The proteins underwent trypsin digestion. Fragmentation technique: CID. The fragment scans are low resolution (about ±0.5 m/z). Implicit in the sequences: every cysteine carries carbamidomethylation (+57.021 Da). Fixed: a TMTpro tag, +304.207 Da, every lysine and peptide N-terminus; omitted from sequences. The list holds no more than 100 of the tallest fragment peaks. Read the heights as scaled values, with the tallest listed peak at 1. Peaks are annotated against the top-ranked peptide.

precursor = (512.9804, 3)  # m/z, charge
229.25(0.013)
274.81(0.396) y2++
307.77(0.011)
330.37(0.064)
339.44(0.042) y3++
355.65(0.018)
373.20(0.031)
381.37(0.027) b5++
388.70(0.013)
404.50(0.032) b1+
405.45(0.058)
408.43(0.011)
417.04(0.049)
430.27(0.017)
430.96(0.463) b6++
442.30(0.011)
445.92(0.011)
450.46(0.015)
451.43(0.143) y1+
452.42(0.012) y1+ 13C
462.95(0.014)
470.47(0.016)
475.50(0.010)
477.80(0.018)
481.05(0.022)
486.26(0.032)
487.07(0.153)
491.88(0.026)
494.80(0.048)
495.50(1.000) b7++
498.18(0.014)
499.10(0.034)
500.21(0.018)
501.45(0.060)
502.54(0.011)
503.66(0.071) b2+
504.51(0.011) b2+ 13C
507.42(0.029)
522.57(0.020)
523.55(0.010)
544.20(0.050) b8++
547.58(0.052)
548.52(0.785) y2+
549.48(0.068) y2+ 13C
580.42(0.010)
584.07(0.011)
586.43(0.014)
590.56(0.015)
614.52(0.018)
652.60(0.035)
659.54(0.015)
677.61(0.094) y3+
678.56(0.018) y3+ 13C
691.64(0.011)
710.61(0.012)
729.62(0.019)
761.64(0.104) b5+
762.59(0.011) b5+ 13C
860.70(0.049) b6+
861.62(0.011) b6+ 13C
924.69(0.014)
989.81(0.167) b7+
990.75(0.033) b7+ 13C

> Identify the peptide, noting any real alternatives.
VVSGNVEPK [99%]